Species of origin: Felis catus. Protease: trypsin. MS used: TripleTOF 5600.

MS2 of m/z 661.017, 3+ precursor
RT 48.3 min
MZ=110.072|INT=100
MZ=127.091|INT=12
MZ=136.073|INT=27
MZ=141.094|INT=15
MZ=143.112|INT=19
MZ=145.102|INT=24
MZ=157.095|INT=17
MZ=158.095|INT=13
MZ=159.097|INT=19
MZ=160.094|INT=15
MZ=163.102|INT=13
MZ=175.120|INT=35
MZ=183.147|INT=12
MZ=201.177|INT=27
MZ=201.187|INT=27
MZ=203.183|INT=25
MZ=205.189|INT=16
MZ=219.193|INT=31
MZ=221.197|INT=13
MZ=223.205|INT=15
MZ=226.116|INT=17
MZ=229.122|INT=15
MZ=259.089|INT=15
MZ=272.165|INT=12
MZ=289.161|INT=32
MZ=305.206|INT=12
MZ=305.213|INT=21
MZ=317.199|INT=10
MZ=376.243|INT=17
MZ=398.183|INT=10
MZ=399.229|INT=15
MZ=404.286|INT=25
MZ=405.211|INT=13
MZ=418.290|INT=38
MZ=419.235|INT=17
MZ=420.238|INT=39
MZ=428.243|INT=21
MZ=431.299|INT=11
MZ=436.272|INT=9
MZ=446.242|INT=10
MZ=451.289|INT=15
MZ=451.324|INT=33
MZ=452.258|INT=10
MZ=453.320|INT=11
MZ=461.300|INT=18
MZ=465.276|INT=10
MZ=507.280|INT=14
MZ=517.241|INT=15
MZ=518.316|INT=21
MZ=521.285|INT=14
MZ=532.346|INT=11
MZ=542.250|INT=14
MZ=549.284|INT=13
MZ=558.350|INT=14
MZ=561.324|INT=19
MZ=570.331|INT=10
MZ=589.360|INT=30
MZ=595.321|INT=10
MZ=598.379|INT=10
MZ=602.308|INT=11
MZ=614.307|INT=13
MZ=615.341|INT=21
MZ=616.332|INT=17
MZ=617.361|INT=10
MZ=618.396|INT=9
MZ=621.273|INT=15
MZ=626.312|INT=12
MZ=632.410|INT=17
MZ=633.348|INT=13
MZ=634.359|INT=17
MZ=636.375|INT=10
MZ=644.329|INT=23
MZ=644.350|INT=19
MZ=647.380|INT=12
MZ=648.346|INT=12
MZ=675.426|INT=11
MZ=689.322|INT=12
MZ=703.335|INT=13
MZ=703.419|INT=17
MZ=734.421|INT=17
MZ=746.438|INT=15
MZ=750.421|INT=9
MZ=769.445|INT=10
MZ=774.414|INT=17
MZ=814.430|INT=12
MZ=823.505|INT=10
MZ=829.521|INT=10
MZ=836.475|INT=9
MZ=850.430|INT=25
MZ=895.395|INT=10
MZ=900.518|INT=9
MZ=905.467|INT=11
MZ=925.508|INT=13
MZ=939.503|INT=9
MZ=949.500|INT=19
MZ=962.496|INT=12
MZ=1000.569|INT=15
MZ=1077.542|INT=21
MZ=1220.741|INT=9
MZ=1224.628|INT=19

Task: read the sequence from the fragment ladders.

The precursor appears at m/z 661.017 with charge 3+; its neutral mass is 1980.029 Da.

y series, read from the C-terminus, beginning at water plus a proton (19.018):
y1 175.120: +156.102 = R
y3 317.199: +142.079 = perhaps A + A
y4 446.242: +129.043 = E
y? 850.430: +404.188 = an unread stretch
y? 949.500: +99.070 = V
y? 1077.542: +128.042 = Q
y? 1224.628: +147.086 = F
From the final y ion to the full peptide (MH+): 756.41 = an unread stretch

We read the b series from the N-terminus, starting from a proton (1.007):
b1 420.238: +419.231 = D with the terminal +304.21
b2 507.280: +87.042 = S
b3 644.329: +137.049 = H

b 644.329 plus y 1224.628 differs from the neutral mass plus two protons by 113.09 = L/I

These singly charged ions give only part of the sequence: (+304.21)-DSHLFQV<404.188>E<142.079>R. Any L could be I.

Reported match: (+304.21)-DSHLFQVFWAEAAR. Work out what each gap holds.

404.188 Da is FWA, whose residues add up to 404.185.
142.079 Da is AA, whose residues add up to 142.074.
Its calculated mass is 1980.016 Da, and the precursor gives 1980.029.

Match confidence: confident, 99%
Annotated peaks: 110.072 immonium H, 158.095 y1-NH3, 175.120 y1, 305.213 cleaved tag, 317.199 y3, 420.238 b1, 446.242 y4, 507.280 b2, 616.332 a3, 626.312 b3-H2O, 644.329 b3, 850.430 y7, 949.500 y8, 1077.542 y9, 1224.628 y10